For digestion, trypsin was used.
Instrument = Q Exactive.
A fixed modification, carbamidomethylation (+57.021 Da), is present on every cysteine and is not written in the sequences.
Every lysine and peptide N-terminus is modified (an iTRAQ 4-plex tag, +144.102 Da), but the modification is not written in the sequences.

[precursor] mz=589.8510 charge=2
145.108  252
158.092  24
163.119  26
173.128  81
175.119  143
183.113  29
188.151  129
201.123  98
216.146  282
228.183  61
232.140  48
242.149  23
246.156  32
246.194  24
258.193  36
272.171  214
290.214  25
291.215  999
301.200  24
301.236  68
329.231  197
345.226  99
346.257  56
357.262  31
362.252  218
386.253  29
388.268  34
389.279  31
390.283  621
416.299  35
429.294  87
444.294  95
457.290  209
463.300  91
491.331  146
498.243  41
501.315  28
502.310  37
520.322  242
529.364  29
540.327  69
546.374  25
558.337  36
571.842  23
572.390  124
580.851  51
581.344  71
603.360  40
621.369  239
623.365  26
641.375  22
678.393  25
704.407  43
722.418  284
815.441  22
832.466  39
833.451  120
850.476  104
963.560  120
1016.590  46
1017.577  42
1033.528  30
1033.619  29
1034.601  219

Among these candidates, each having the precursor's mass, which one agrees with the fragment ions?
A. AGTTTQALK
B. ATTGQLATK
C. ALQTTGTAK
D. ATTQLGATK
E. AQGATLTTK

ALQTTGTAK, option C. Per candidate, the matched b and y ions number 3 for A, 4 for B, 12 for C, 5 for D and 3 for E.

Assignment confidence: 99%
Annotation: 145.108 -> whole tag, 188.151 -> a1, 216.146 -> b1, 242.149 -> internal LQ, 291.215 -> y1, 301.236 -> a2, 329.231 -> b2, 345.226 -> y2-NH3, 362.252 -> y2, 429.294 -> a3, 457.290 -> b3, 463.300 -> y3, 502.310 -> y4-H2O, 520.322 -> y4, 540.327 -> b4-H2O, 558.337 -> b4, 580.851 -> precursor-H2O++, 581.344 -> precursor-NH3++, 603.360 -> y5-H2O, 621.369 -> y5, 641.375 -> b5-H2O, 704.407 -> y6-H2O, 722.418 -> y6, 832.466 -> y7-H2O, 833.451 -> y7-NH3, 850.476 -> y7, 963.560 -> y8